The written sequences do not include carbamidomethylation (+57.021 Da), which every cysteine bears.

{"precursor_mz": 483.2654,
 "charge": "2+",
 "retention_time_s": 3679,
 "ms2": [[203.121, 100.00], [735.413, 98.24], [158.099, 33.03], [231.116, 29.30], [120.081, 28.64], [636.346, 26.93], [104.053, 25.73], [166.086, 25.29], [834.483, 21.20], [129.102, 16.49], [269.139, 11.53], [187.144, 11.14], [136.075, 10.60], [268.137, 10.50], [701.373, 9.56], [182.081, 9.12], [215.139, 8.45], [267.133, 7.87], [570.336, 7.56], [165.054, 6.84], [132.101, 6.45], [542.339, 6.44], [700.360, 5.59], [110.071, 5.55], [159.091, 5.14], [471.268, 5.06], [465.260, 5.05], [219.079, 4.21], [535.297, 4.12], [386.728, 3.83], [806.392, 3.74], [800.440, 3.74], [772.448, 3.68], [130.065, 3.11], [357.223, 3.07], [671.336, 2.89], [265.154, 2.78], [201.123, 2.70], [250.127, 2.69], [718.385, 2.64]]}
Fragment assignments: 104.053 is immonium M | 120.081 is immonium F | 166.086 is y1 | 201.123 is int VT | 203.121 is a2 | 231.116 is b2 | 265.154 is y2 | 357.223 is int VTR | 471.268 is int VTRN | 535.297 is y4 | 636.346 is y5 | 701.373 is b6 | 718.385 is y6-NH3 | 735.413 is y6 | 772.448 is a7 | 800.440 is b7 | 834.483 is y7
ID: MVVTRNVF - 99%
Modifications: none; Formula: C43H72N12O11S; Precursor error: -0.2 ppm; Matched intensity: 68%; Cleavages seen: 6 of 7; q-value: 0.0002; Organism: Homo sapiens; Order taken from the database: R5-N6

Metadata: The sample analysed here came from Homo sapiens. Sample details: material: prefrontal cortex, sarkosyl-insoluble filament extract; clinical group: FTLD-TDP type C; extract: sarkosyl-insoluble, chymotrypsin digest; fraction: 1. Proteolysis was carried out with chymotrypsin. Instrument: Q Exactive Plus, HCD.